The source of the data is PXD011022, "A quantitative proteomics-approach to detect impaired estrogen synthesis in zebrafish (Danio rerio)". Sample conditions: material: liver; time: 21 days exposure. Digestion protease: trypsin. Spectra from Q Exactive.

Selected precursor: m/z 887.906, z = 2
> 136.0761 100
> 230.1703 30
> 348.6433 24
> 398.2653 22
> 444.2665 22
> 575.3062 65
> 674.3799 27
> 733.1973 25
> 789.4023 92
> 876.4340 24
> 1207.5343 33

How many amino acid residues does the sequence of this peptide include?
Length: 13 residues.

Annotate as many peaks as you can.
136.0761	immonium Y
230.1703	cleaved tag
444.2665	b2
575.3062	b3
674.3799	b4
789.4023	b5
876.4340	b6
1207.5343	b9

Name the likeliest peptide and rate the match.
[TMT6plex]-VDMVDSSEDC[Carbamidomethyl]LYL, 0.99

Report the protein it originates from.
Uncharacterized protein ces2b (ces2b, A0A8M9PZ17), residues 110 to 122.